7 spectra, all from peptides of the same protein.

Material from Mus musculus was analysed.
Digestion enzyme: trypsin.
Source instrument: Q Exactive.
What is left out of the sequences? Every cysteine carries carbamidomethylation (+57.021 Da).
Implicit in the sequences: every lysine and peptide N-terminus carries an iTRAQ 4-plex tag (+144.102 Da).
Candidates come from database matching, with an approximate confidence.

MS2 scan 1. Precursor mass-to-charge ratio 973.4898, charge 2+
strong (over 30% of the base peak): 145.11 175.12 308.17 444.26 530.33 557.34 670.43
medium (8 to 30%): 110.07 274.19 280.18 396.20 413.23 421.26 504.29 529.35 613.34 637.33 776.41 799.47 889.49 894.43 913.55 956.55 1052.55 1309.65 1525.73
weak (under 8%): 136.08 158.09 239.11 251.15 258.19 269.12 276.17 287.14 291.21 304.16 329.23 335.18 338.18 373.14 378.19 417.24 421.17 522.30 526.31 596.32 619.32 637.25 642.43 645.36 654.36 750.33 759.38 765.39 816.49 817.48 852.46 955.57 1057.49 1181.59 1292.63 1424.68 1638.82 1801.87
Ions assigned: y1 +R at 175.12, y2 +T at 276.17, y3 +H at 413.23, y4 +I at 526.31, y5 +S at 613.34, y6 +Y at 776.41, y7 +I at 889.49, y8 +Y at 1052.55, y9 +E at 1181.59, y10 +Q at 1309.65, y11 +D at 1424.68, y12 +T at 1525.73, y13 +I at 1638.82, b1 +Y at 308.17, b2 +I at 421.26, b3 +T at 522.30, b4 +D at 637.33, b5 +Q at 765.39, b6 +E at 894.43, b7 +Y at 1057.49, y1-NH3 at 158.09, y3-NH3 at 396.20, y5-NH3 at 596.32, y6-NH3 at 759.38, y10-NH3 at 1292.63, b3-H2O at 504.29, b4-H2O at 619.32, a1 at 280.18, HT internal at 239.11, IH internal at 251.15, SIH internal at 338.18, DQE internal at 373.14, QEY internal at 421.17, immonium H at 110.07, immonium Y at 136.08, intact tag at 145.11
Proposed sequence: YITDQEYIYSIHTR, almost certain, 99%

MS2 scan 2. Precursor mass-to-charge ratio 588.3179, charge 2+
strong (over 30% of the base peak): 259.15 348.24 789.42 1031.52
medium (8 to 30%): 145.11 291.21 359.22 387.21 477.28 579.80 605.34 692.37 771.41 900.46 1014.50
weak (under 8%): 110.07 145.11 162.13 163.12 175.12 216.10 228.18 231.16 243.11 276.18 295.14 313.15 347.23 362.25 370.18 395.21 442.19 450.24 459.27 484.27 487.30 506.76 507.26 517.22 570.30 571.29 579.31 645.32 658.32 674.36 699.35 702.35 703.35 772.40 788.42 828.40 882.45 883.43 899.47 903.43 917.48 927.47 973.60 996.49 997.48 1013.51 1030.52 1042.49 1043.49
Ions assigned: y1 +K at 291.21, y2 +G at 348.24, y3 +E at 477.28, y4 +Q at 605.34, y5 +S at 692.37, y6 +P at 789.42, y6 2+ at 395.21, y7 +Q at 917.48, b1 +N at 259.15, b2 +Q at 387.21, b3 +P at 484.27, b4 +S at 571.29, b5 +Q at 699.35, b6 +E at 828.40, y3-H2O at 459.27, y5-H2O at 674.36, y6-H2O at 771.41, y6-NH3 at 772.40, y7-H2O at 899.47, y7-NH3 at 900.46, y7-H2O 2+ at 450.24, b2-NH3 at 370.18, a1 at 231.16, a2 at 359.22, precursor-H2O 2+ at 579.31, precursor-NH3 2+ at 579.80, SQ internal at 216.10, QPS-H2O internal at 295.14, QPS internal at 313.15, PSQE internal at 442.19, intact tag at 145.11
Proposed sequence: NQPSQEGK, almost certain, 99%

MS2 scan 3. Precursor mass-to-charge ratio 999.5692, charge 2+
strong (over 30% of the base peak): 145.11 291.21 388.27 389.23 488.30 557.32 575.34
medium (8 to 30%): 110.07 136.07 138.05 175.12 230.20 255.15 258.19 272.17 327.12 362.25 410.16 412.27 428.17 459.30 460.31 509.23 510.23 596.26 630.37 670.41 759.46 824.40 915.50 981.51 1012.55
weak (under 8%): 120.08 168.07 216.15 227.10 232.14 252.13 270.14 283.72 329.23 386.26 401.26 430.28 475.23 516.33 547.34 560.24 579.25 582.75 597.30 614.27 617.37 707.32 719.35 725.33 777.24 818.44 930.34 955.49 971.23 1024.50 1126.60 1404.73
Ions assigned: y1 +K at 291.21, y2 +P at 388.27, y3 +A at 459.30, y4 +G at 516.33, y5 +T at 617.37, y9 at 915.50, y10 +P at 1012.55, y12 +GG at 1126.60, b1 +L at 258.19, b2 +M at 389.23, b3 +V at 488.30, b4 +S at 575.34, b6 +IA at 759.46, b4-H2O at 557.32, b5-H2O at 670.41, a1 at 230.20, a3 at 460.31, a4 at 547.34, GPP internal at 252.13, intact tag at 145.11
Proposed sequence: LMVSIALGGPPGSGTGAPK, almost certain, 99%

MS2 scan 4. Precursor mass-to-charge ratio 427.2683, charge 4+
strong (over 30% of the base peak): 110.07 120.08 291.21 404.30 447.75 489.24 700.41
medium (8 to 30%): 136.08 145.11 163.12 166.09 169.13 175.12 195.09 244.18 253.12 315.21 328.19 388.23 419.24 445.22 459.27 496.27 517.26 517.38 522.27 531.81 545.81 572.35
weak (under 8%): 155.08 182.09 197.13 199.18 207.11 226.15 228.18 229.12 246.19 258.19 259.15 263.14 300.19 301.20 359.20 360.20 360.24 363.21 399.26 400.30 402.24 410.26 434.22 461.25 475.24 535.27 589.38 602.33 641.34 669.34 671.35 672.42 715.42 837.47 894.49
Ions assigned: y1 +K at 291.21, y2 +L at 404.30, y3 +L at 517.38, b3 +SGV at 388.23, b4 +A at 459.27, b5 +L at 572.35, b6 +Q at 700.41, b7 +H at 837.47, b7 2+ at 419.24, b8 +G at 894.49, b8 2+ at 447.75, b9 2+ +P at 496.27, b10 2+ +V at 545.81, a3 at 360.24, a6 at 672.42, GP internal at 155.08, PV-CO internal at 169.13, HG internal at 195.09, PV internal at 197.13, immonium H at 110.07, intact tag at 145.11
Proposed sequence: SGVALQHGPVVLLK, almost certain, 99%

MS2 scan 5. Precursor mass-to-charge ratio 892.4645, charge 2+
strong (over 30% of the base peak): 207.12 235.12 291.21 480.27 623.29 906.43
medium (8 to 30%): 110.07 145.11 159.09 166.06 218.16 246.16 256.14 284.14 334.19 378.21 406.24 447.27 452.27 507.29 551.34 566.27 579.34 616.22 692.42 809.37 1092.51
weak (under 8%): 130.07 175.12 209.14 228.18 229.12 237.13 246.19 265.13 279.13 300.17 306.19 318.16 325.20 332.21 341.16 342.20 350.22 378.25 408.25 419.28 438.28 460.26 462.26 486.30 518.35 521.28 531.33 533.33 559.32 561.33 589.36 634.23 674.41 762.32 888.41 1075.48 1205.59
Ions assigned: y1 +K at 291.21, y2 +D at 406.24, y3 +C at 566.27, y4 +G at 623.29, y5 +W at 809.37, y6 +P at 906.43, y7 +W at 1092.51, y8 +L at 1205.59, b1 +T at 246.16, b3 +PH at 480.27, b4 +V at 579.34, b5 +L at 692.42, y6-H2O at 888.41, y7-NH3 at 1075.48, b2-H2O at 325.20, b3-H2O at 462.26, b4-H2O at 561.33, b5-H2O at 674.41, a1 at 218.16, a3 at 452.27, a4 at 551.34, PH-CO internal at 207.12, HV-CO internal at 209.14, PH internal at 235.12, HV internal at 237.13, WP-CO internal at 256.14, WP internal at 284.14, LW internal at 300.17, PHV internal at 334.19, PWG internal at 341.16, HVL internal at 350.22, PHVL internal at 447.27, PWGCD internal at 616.22, immonium H at 110.07, immonium W at 159.09, intact tag at 145.11
Proposed sequence: TPHVLWPWGCDK, almost certain, 99%

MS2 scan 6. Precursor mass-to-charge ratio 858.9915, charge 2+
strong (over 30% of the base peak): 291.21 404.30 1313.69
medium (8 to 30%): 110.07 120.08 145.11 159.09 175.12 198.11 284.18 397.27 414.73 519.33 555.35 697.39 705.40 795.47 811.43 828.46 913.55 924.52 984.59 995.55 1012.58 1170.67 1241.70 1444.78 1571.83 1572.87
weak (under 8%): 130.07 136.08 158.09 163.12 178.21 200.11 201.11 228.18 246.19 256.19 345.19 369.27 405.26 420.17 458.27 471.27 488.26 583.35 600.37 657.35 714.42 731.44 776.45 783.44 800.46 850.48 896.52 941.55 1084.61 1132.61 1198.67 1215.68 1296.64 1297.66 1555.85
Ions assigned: y1 +K at 291.21, y2 +L at 404.30, y3 +D at 519.33, y4 +W at 705.40, y5 +A at 776.45, b3 +RLW at 600.37, b4 +N at 714.42, b5 +N at 828.46, b5 2+ at 414.73, b6 +L at 941.55, b6 2+ at 471.27, b7 +A at 1012.58, b8 +W at 1198.67, b9 +D at 1313.69, b2-NH3 at 397.27, b3-NH3 at 583.35, b4-NH3 at 697.39, b5-NH3 at 811.43, b6-NH3 at 924.52, b7-NH3 at 995.55, a5 at 800.46, a6 at 913.55, a7 at 984.59, a8 at 1170.67, precursor-NH3 2+ at 850.48, immonium W at 159.09, intact tag at 145.11
Proposed sequence: RLWNNLAWDLK, almost certain, 99%

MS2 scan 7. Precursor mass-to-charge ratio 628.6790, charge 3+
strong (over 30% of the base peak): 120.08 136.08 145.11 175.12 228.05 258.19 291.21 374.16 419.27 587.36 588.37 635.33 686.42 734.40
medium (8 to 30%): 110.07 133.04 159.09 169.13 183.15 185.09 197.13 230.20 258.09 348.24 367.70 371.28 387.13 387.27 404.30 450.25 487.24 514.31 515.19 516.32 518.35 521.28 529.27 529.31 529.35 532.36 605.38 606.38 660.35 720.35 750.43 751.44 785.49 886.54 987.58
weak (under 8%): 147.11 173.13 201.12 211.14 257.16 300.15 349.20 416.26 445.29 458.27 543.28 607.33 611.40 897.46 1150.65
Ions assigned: y1 +R at 175.12, y3 +LV at 387.27, y4 +E at 516.32, y6 +VA at 686.42, y7 +V at 785.49, y8 +T at 886.54, y9 +T at 987.58, y10 +Y at 1150.65, b3 +AYA at 450.25, b4 +A at 521.28, b5 +N at 635.33, b6 +V at 734.40, b7 +Y at 897.46, y2-NH3 at 257.16, a5 at 607.33, TV-CO internal at 173.13, TV internal at 201.12, VAE internal at 300.15, immonium Y at 136.08, intact tag at 145.11
Proposed sequence: AYAANVYTTVVAELVR, highly likely, 90%

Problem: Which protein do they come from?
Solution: Epididymis-specific alpha-mannosidase (Man2b2, O54782).

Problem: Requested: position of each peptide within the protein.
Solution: AYAANVYTTVVAELVR (51-66), TPHVLWPWGCDK (279-290), LMVSIALGGPPGSGTGAPK (449-467), NQPSQEGK (583-590), YITDQEYIYSIHTR (682-695), RLWNNLAWDLK (806-816), SGVALQHGPVVLLK (848-861).

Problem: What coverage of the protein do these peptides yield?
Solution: Residue count: 94 covered of 1018 total (9%).